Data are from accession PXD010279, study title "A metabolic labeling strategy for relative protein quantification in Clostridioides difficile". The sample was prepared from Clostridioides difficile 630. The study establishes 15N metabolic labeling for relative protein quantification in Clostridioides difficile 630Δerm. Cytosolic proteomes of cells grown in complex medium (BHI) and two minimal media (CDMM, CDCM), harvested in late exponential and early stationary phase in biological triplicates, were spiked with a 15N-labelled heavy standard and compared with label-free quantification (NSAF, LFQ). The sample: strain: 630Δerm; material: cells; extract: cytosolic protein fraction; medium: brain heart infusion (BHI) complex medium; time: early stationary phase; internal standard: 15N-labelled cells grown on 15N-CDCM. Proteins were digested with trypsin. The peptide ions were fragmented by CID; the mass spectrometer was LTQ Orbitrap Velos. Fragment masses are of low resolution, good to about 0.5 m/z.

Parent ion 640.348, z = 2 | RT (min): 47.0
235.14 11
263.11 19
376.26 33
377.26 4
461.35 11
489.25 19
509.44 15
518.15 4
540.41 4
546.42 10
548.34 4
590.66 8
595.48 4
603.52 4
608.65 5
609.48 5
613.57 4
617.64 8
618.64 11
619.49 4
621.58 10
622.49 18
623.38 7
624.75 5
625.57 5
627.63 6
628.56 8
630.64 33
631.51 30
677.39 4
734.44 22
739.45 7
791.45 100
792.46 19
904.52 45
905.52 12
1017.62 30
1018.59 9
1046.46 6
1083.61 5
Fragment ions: y5 at 548.34, y6 +E at 677.39, y7 +G at 734.44, y8 +G at 791.45, y9 +I at 904.52, y10 +L at 1017.62, y10²⁺ at 509.44, b2 +VY at 263.11, b3 +L at 376.26, b4 +I at 489.25, b5 +G at 546.42, b6 +G at 603.52, b10 at 1046.46, a2 at 235.14, a4 at 461.35, b3 13C at 377.26, y8 13C at 792.46, y9 13C at 905.52, y10 13C at 1018.59
Likeliest peptide: VYLIGGENSLSK
Probability: 0.50
Competing matches: VYLIGGENSISK, 0.50
The sequence fits with Ile and with Leu.
Precursor neutral mass: 1278.681 Da